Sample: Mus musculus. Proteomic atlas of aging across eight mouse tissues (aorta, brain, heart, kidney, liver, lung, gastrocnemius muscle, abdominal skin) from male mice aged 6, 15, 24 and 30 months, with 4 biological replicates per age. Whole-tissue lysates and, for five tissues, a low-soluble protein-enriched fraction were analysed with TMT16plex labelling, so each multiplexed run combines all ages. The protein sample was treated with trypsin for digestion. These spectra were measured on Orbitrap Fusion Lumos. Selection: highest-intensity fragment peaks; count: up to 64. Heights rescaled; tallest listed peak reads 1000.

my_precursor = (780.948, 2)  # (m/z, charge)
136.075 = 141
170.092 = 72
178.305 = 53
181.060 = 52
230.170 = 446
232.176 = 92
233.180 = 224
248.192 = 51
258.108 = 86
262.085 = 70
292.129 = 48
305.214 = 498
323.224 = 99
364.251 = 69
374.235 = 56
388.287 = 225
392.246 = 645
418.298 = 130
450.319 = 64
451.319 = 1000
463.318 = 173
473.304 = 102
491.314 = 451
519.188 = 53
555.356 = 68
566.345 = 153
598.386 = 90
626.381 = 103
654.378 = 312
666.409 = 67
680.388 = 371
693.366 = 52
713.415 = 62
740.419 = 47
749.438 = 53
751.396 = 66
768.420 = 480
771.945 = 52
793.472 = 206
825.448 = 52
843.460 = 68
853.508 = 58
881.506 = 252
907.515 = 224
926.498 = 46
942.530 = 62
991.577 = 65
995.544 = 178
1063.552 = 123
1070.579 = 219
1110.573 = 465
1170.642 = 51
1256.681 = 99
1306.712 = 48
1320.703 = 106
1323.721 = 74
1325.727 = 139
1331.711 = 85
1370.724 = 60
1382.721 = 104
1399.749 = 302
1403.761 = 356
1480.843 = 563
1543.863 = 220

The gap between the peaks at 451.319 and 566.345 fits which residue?
A gap of 115.026 fits aspartate (D), residue mass 115.027.

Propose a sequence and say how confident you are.
[TMTpro]-SVYNLNDK[TMTpro], probability 0.99

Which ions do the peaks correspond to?
136.075: immonium Y, 305.214: tag ion, 364.251: a1, 392.246: b1, 451.319: y1, 463.318: a2, 473.304: b2-H2O, 491.314: b2, 566.345: y2, 626.381: a3, 654.378: b3, 680.388: y3, 740.419: a4, 751.396: b4-NH3, 768.420: b4, 771.945: p-H2O^2, 793.472: y4, 853.508: a5, 881.506: b5, 907.515: y5, 995.544: b6, 1070.579: y6, 1110.573: b7

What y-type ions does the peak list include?
y1, y2, y3, y4, y5 and y6.

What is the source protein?
DNA ligase 3 (Lig3, P97386), residues 322 to 329.

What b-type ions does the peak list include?
b1, b2, b3, b4, b5, b6 and b7.